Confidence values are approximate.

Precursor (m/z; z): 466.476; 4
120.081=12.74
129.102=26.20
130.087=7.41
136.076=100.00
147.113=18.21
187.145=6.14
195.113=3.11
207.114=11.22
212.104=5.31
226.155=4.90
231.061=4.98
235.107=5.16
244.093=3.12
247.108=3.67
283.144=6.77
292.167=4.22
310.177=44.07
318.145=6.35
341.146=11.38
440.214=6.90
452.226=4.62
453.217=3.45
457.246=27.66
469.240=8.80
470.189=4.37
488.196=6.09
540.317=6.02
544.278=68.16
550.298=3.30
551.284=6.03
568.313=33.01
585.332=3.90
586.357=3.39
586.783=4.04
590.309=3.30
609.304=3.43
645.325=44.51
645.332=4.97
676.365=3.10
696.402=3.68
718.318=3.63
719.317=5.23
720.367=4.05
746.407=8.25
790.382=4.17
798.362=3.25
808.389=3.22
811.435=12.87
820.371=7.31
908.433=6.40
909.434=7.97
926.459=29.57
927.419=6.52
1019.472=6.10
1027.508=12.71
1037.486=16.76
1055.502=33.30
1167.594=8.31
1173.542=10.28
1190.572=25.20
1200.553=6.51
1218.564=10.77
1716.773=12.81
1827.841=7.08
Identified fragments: 120.081 Imm-F, 129.102 y1-18, 130.087 y1-17, 136.076 Imm-Y, 147.113 y1, 207.114 internal SF-28, 212.104 internal PN, 226.155 b2, 231.061 internal DD, 235.107 internal SF, 244.093 internal NE, 292.167 y2-18, 310.177 y2, 341.146 internal PNE, 440.214 y3-17, 457.246 y3, 469.240 b4, 488.196 internal KDDE, 540.317 a5, 544.278 y4, 550.298 b5-18, 551.284 b5-17, 568.313 b5, 645.325 y5, 696.402 b6, 790.382 y6-18, 808.389 y6, 811.435 b7, 909.434 b8-17, 926.459 b8, 1027.508 a9, 1037.486 b9-18, 1055.502 b9, 1190.572 a10, 1200.553 b10-18, 1218.564 b10, 1716.773 b14
Sequences that fit: {"KPNEVKDDEYTSFYK": "99%"}
Modifications: none | Monoisotopic mass: 1861.8734 Da | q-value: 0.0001 | Taxon: Trichoplusia ni

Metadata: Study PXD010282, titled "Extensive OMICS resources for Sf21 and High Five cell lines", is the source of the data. Species listed for the study: Spodoptera frugiperda and Trichoplusia ni. The sample: strain: High Five; material: cells; extract: tryptic peptides, high pH reversed-phase prefractionated; method: MaxQuant Andromeda peak list, HCD FTMS. Proteins were proteolysed with trypsin. Fragment m/z values are singly charged equivalents where a charge could be assigned, and as recorded otherwise.